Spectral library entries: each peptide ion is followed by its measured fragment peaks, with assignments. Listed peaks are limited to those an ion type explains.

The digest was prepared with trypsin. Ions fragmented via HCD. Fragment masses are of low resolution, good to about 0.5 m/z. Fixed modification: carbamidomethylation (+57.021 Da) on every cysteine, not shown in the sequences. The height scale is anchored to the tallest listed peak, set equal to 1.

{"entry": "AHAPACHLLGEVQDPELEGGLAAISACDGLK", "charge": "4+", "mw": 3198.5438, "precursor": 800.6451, "mz": [147.07,209.15,242.16,280.19,300.18,317.21,432.33,468.22,579.35,592.35,663.34,750.45,863.45,934.56,935.60,971.63,1005.62,1006.58,1028.63,1041.59,1077.60,1499.83], "intensity": [0.153,0.411,0.131,0.356,0.189,0.165,0.170,0.452,0.232,0.185,0.279,1.000,0.309,0.471,0.221,0.178,0.393,0.258,0.143,0.218,0.138,0.180], "ann": ["y1","b2","y2-H2O","b3","y3-NH3","y3","y4","y9(2+)","b11(2+)","y5","y6","y7","y8","y9","y9 iso1","b9","y10","y10 iso1","b10","b20(2+)","y21-H2O(2+)","b14"]}
Conf.: firm